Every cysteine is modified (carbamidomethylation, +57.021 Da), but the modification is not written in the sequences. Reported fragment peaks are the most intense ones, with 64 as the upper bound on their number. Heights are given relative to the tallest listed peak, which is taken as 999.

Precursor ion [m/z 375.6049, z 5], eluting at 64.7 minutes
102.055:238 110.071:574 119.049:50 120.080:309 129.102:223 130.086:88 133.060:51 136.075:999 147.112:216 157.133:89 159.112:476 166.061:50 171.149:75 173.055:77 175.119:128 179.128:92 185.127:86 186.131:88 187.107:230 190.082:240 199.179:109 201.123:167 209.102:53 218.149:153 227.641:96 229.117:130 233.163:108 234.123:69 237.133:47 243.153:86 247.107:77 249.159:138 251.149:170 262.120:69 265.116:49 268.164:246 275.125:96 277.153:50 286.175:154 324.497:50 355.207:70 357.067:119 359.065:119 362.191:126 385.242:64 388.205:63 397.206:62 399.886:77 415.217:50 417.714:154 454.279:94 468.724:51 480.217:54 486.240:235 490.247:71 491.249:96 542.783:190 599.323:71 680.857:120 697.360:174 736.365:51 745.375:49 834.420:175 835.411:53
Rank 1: VSVVEYLLHHGADVHAK 99%
Modified residues: none; Calculated monoisotopic mass: 1872.9846 Da; Precursor mass error: +1.9 ppm; Explained intensity: 72%; Species: Homo sapiens; Order not fixed by the main ion series: V1-S2, G11-D13
Fragment assignments: immonium E 102.055, immonium H 110.071, y1-H2O 129.102, y1-NH3 130.086, immonium Y 136.075, y1 147.112, a2 159.112, b2 187.107, y2-NH3 201.123, internal HA 209.102, y2 218.149, y4++ 227.641, internal VE 229.117, internal VH 237.133, internal YL-CO 249.159, internal LH 251.149, b3-H2O 268.164, internal HH 275.125, internal YL 277.153, b3 286.175, y9+++ 324.497, y3 355.207, y10+++ 362.191, b4 385.242, internal LHH 388.205, y11+++ 399.886, internal SVVE 415.217, y8++ 417.714, y4 454.279, y9++ 486.240, internal VVEY 491.249, y10++ 542.783, y11++ 599.323, y12++ 680.857, y7 697.360, y13++ 745.375, y8 834.420

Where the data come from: Sample source (organism): Homo sapiens. The study asks how oncogenic NRAS Q61 mutants are stabilised in melanoma and identifies CK1δ and the deubiquitinase USP46 as regulators. Tandem affinity purification coupled to mass spectrometry was used to find interactors of FLAG-S-tagged NRAS Q61R and USP46, compared with an empty vector control, in melanoma cells. Conditions of this sample: material: cells; treatment: bait: FLAG-S-USP46; extract: tandem affinity purification (anti-FLAG then S-protein). The digesting enzyme was trypsin. Fragmentation by HCD; spectra measured on Q Exactive.